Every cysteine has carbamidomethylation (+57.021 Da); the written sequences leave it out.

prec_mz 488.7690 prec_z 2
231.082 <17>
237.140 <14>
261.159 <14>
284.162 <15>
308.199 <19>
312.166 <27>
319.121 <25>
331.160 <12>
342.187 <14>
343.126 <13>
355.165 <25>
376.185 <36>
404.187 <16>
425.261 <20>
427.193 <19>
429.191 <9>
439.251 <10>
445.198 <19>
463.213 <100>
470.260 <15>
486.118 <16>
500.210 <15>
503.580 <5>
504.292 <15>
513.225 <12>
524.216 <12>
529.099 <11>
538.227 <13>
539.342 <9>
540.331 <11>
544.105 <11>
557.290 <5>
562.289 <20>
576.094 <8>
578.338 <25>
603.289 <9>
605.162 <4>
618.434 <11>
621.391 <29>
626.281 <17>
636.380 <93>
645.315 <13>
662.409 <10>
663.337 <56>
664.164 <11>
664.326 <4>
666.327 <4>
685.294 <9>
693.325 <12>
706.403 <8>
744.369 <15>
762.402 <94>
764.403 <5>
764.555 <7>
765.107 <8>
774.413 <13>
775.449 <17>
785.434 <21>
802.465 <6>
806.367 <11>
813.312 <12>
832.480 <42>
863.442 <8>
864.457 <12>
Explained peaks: 261.16 y3; 376.19 y4; 463.21 y5; 562.29 y6; 663.34 y7; 762.40 y8; 863.44 y9; 445.20 y5-H2O; 645.32 y7-H2O
Candidate: LTVTVSDGGK (0.99)
Molecular formula: C41H73N11O16
Theoretical neutral mass: 975.5237 Da
Share of listed intensity explained: 30%
Cleavages seen: 7 of 9
Protein match: protein-glutamine gamma-glutamyltransferase (f13a1b, A0A8D0D3Z2)
Order taken from the database: G8-K10

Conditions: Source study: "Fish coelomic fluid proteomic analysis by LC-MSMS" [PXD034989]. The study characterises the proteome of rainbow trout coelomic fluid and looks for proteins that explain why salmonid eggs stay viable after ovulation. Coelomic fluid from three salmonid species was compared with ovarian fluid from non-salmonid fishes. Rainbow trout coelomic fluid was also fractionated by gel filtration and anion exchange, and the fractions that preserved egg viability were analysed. Digestion protease: trypsin. Spectra from timsTOF Pro.